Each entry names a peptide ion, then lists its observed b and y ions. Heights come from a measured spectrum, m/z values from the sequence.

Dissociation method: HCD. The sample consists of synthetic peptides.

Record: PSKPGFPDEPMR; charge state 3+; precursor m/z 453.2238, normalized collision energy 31
<peaks>
157.10 : 10% "b3^2+"
175.12 : 34% "y1"
185.09 : 20% "b2"
202.11 : 11% "y3^2+"
306.16 : 6% "y2"
307.67 : 16% "b6^2+"
313.19 : 20% "b3"
356.19 : 4% "b7^2+"
372.67 : 80% "y6^2+"
403.21 : 100% "y3"
413.71 : 8% "b8^2+"
446.21 : 6% "y7^2+"
467.26 : 4% "b5"
478.23 : 8% "b9^2+"
523.24 : 28% "y9^2+"
532.25 : 78% "y4"
587.29 : 7% "y10^2+"
614.33 : 21% "b6"
630.81 : 13% "y11^2+"
647.28 : 87% "y5"
744.33 : 95% "y6"
891.40 : 4% "y7"
948.42 : 9% "y8"
1045.48 : 25% "y9"
</peaks>

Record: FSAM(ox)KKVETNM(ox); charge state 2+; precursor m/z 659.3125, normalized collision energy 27
<peaks>
166.05 : 75% "y1"
235.11 : 50% "b2"
280.10 : 100% "y2"
381.14 : 50% "y3"
453.18 : 50% "b4"
542.26 : 75% "y9^2+"
576.79 : 100% "b10^2+"
585.78 : 100% "y10^2+"
737.35 : 25% "y6"
808.44 : 25% "b7"
937.48 : 50% "b8"
</peaks>

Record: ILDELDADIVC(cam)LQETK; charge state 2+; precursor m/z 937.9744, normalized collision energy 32
<peaks>
147.11 : 7% "y1"
227.18 : 50% "b2"
248.16 : 21% "y2"
342.20 : 66% "b3"
377.20 : 19% "y3"
471.24 : 74% "b4"
505.26 : 41% "y4"
584.33 : 9% "b5"
618.35 : 39% "y5"
699.36 : 11% "b6"
770.39 : 6% "b7"
778.38 : 99% "y6"
877.44 : 87% "y7"
885.42 : 21% "b8"
990.53 : 43% "y8"
998.50 : 4% "b9"
1097.57 : 1% "b10"
1105.56 : 59% "y9"
1176.59 : 56% "y10"
1291.62 : 100% "y11"
1404.70 : 36% "y12"
1533.75 : 9% "y13"
1648.77 : 32% "y14"
1761.86 : 2% "y15"
</peaks>

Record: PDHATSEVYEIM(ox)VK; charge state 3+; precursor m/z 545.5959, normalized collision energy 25
<peaks>
147.11 : 8% "y1"
246.18 : 5% "y2"
350.15 : 2% "b3"
369.66 : 38% "b7^2+"
393.22 : 8% "y3"
399.71 : 40% "y6^2+"
419.19 : 30% "b8^2+"
421.18 : 5% "b4"
449.24 : 5% "y7^2+"
500.72 : 5% "b9^2+"
506.30 : 45% "y4"
522.23 : 8% "b5"
565.24 : 5% "b10^2+"
609.26 : 8% "b6"
635.34 : 70% "y5"
738.31 : 85% "b7"
798.41 : 100% "y6"
837.37 : 58% "b8"
897.48 : 10% "y7"
1000.44 : 5% "b9"
</peaks>

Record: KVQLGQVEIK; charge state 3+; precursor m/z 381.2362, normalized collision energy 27
<peaks>
147.11 : 65% "y1"
228.17 : 6% "b2"
244.66 : 6% "y4^2+"
260.20 : 57% "y2"
263.67 : 8% "b5^2+"
356.23 : 100% "b3"
389.24 : 28% "y3"
469.31 : 27% "b4"
488.31 : 75% "y4"
526.33 : 28% "b5"
616.37 : 19% "y5"
654.39 : 27% "b6"
673.39 : 28% "y6"
786.47 : 5% "y7"
882.50 : 4% "b8"
</peaks>

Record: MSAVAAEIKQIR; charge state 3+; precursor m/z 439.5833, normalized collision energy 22
<peaks>
219.08 : 8% "b2"
290.12 : 2% "b3"
329.22 : 3% "y5^2+"
416.26 : 2% "y3"
429.26 : 3% "y7^2+"
464.78 : 14% "y8^2+"
514.32 : 15% "y9^2+"
544.36 : 3% "y4"
549.84 : 49% "y10^2+"
593.35 : 100% "y11^2+"
657.44 : 2% "y5"
786.48 : 2% "y6"
857.52 : 2% "y7"
928.56 : 2% "y8"
</peaks>

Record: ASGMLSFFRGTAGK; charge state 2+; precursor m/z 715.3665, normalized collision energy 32
<peaks>
147.11 : 8% "y1"
159.08 : 4% "b2"
204.13 : 17% "y2"
216.10 : 13% "b3"
275.17 : 9% "y3"
347.14 : 21% "b4"
433.24 : 7% "y5"
460.22 : 2% "b5"
485.76 : 6% "y9^2+"
542.30 : 16% "y10^2+"
547.25 : 4% "b6"
589.34 : 7% "y6"
607.82 : 7% "y11^2+"
636.33 : 28% "y12^2+"
679.85 : 19% "y13^2+"
736.41 : 19% "y7"
883.48 : 31% "y8"
970.51 : 100% "y9"
997.49 : 4% "b9"
1083.59 : 50% "y10"
1155.56 : 7% "b11"
1214.64 : 4% "y11"
1226.60 : 9% "b12"
1271.66 : 9% "y12"
1283.62 : 8% "b13"
</peaks>

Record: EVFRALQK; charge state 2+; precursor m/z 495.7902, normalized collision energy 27
<peaks>
147.11 : 59% "y1"
229.12 : 20% "b2"
275.17 : 18% "y2"
358.71 : 2% "b6^2+"
376.19 : 1% "b3"
381.73 : 14% "y6^2+"
388.26 : 5% "y3"
422.74 : 6% "b7^2+"
431.27 : 30% "y7^2+"
459.29 : 9% "y4"
532.29 : 8% "b4"
603.32 : 11% "b5"
615.39 : 8% "y5"
716.41 : 68% "b6"
762.46 : 58% "y6"
844.47 : 100% "b7"
861.53 : 6% "y7"
</peaks>

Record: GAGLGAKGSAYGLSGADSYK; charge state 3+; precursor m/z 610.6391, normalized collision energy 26
<peaks>
129.07 : 4% "b2"
147.11 : 2% "y1"
186.09 : 6% "b3"
299.17 : 6% "b4"
310.18 : 2% "y2"
356.19 : 2% "b5"
364.17 : 9% "y7^2+"
385.71 : 1% "b10^2+"
397.21 : 6% "y3"
420.71 : 5% "y8^2+"
427.23 : 2% "b6"
449.22 : 1% "y9^2+"
467.24 : 2% "b11^2+"
495.75 : 8% "b12^2+"
512.24 : 6% "y4"
530.75 : 5% "y10^2+"
552.30 : 3% "b13^2+"
555.32 : 2% "b7"
583.27 : 8% "y5"
595.81 : 6% "b14^2+"
612.35 : 1% "b8"
640.29 : 49% "y6"
699.38 : 3% "b9"
702.34 : 3% "y14^2+"
727.33 : 100% "y7"
737.86 : 4% "y15^2+"
766.37 : 36% "y16^2+"
770.42 : 23% "b10"
822.92 : 3% "y17^2+"
840.41 : 11% "y8"
842.40 : 3% "b19^2+"
851.43 : 18% "y18^2+"
897.43 : 30% "y9"
933.48 : 11% "b11"
990.50 : 45% "b12"
1060.49 : 3% "y10"
1103.58 : 4% "b13"
1275.59 : 1% "y13"
</peaks>

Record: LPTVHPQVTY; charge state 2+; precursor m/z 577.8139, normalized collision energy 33
<peaks>
182.08 : 89% "y1"
211.14 : 19% "b2"
283.13 : 100% "y2"
312.19 : 6% "b3"
382.20 : 6% "y3"
387.22 : 42% "b7^2+"
411.26 : 6% "b4"
436.75 : 20% "b8^2+"
487.28 : 8% "b9^2+"
510.26 : 3% "y4"
521.27 : 15% "y9^2+"
548.32 : 55% "b5"
607.31 : 44% "y5"
645.37 : 5% "b6"
744.37 : 9% "y6"
773.43 : 39% "b7"
843.44 : 10% "y7"
872.50 : 44% "b8"
944.48 : 28% "y8"
973.55 : 14% "b9"
1041.54 : 38% "y9"
</peaks>

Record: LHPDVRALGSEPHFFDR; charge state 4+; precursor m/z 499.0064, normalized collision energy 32
<peaks>
175.12 : 16% "y1"
251.15 : 77% "b2"
290.15 : 1% "y2"
361.17 : 17% "y5^2+"
409.70 : 57% "y6^2+"
437.21 : 13% "y3"
463.23 : 9% "b4"
510.93 : 70% "y13^3+"
546.25 : 2% "y9^2+"
549.27 : 2% "y14^3+"
581.63 : 100% "y15^3+"
584.28 : 39% "y4"
588.31 : 3% "b11^2+"
627.31 : 2% "y16^3+"
638.31 : 2% "y11^2+"
721.34 : 10% "y5"
765.89 : 2% "y13^2+"
818.39 : 8% "y6"
823.41 : 2% "y14^2+"
871.93 : 1% "y15^2+"
</peaks>